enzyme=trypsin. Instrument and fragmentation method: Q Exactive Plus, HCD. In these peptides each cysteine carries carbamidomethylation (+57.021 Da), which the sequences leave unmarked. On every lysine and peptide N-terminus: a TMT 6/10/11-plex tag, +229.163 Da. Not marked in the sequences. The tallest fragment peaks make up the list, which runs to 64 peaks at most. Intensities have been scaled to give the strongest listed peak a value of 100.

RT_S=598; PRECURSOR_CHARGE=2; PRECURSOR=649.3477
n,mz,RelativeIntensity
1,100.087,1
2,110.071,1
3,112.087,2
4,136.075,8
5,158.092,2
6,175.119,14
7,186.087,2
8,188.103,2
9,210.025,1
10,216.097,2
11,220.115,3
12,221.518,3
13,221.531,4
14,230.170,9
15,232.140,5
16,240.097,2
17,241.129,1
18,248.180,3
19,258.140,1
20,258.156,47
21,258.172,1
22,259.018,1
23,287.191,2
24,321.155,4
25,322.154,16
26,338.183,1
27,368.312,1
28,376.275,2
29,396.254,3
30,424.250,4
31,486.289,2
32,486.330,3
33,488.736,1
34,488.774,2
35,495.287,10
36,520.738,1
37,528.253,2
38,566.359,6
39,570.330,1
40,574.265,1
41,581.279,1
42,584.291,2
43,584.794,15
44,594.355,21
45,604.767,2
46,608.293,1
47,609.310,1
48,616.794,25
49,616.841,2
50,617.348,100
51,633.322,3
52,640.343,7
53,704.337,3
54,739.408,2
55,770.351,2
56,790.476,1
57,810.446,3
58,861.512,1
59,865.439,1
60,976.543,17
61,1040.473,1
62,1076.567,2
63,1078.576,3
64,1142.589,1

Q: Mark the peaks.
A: 175.12: y1 | 322.15: y2 | 704.34: y6 | 287.19: b1 | 424.25: b2 | 495.29: b3 | 594.36: b4 | 790.48: b6 | 861.51: b7 | 976.54: b8 | 488.77: b8^2 | 158.09: y1-17 | 258.16: y2-64 | 739.41: y7-64 | 810.45: y8-64 | 396.25: a2 | 566.36: a4 | 617.35: p-64^2 | 640.34: p-18^2 | 110.07: immonium H | 112.09: immonium R-17 | 230.17: intact tag

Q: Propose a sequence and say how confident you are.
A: GHAVPVADM(+15.99)R (confidence 99%)

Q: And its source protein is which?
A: Chemotaxis protein CheW (DQK91_14080, A0A6P1ZFH2), residues 53 to 62.